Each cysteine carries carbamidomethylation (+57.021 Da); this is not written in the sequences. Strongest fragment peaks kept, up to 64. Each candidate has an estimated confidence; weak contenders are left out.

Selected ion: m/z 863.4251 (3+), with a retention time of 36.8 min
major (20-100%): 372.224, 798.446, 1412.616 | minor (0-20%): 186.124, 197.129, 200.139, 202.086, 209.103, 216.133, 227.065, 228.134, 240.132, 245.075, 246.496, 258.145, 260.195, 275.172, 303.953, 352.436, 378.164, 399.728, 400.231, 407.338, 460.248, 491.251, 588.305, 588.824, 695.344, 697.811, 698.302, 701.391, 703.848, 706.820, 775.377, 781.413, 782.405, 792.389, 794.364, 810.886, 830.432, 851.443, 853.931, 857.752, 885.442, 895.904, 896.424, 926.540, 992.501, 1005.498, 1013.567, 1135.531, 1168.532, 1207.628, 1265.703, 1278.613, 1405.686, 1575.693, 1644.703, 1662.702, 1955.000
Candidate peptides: {"EDYKVRVDEYDYSKPIQGQQK": 0.99}
Modified residues: none; Formula: C114H174N30O39; Explained intensity: 54%; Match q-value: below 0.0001; Protein: Succinate dehydrogenase [ubiquinone] flavoprotein subunit, mitochondrial (Sdha, Q8K2B3); Organism: Mus musculus; Measured neutral mass: 2587.253 Da; Stretches of unproven order: E1-D2, Y3-D8, E9-D11, G18-Q19, Q20-K21
Assignments: 798.446: y7+ | 1412.616: b11+ | 1575.693: b12+ | 857.752: p-NH3+++ | 460.248: y4+ | 1013.567: y9+ | 926.540: y8+ | 216.133: internal SK | 706.820: b11++ | 258.145: y2-NH3+ | 1005.498: b8+ | 1662.702: b13+ | 781.413: y7-NH3+ | 275.172: y2+ | 1644.703: b13-H2O+ | 588.305: y5+ | 588.824: y10++ | 895.904: b14++ | 399.728: y7++ | 697.811: b11-H2O++ | 792.389: y13++ | 245.075: b2+ | 701.391: y6+ | 698.302: b11-NH3++ | 227.065: b2-H2O+

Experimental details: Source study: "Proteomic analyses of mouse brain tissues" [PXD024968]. Species sampled: Mus musculus. For digestion, trypsin was used. Acquired on Q Exactive HF with HCD.